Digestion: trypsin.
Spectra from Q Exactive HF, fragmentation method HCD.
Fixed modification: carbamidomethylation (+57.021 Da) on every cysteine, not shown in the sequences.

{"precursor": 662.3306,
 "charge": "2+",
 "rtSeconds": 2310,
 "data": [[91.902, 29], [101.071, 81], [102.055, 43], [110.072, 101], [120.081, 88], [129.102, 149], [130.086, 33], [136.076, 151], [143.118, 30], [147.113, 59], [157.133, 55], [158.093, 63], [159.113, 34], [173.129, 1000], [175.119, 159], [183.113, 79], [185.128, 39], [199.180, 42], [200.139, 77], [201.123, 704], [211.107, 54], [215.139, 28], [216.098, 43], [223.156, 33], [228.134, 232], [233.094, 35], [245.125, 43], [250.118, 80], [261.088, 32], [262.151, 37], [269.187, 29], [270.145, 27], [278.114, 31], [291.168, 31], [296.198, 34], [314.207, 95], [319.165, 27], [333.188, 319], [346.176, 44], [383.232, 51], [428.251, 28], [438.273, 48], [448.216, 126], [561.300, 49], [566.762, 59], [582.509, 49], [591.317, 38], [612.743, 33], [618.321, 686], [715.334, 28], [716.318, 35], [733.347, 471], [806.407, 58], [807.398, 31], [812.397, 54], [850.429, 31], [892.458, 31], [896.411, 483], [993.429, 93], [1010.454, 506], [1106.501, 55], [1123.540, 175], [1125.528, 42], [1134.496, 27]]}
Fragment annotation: y(1) +R = 175.119, y(2) +S = 262.151, y(3) +A = 333.188, y(4) +D = 448.216, y(5) +L = 561.300, y(6) +G = 618.321, y(7) +D = 733.347, y(8) +Y = 896.411, y(9) +N = 1010.454, y(10) +L = 1123.540, b(2) +SL = 201.123, b(3) +L = 314.207, b(4) +N = 428.251, b(5) +Y = 591.317, y(1)-NH3 = 158.093, y(2)-NH3 = 245.125, y(7)-H2O = 715.334, y(7)-NH3 = 716.318, y(9)-NH3 = 993.429, y(10)-NH3 = 1106.501, b(2)-H2O = 183.113, b(3)-H2O = 296.198, a(2) = 173.129, internal LN-CO = 200.139, internal LN = 228.134, internal NY-CO = 250.118, internal NY = 278.114, immonium Y = 136.076
Possible identities: {"SLLNYDGLDASR": "99%"}
Modifications: none
Monoisotopic mass: 1322.6466 Da
Share of listed intensity explained: 78%
Cleavages seen: 10 of 11
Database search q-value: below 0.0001
Residues whose order the peaks leave open: S1-L2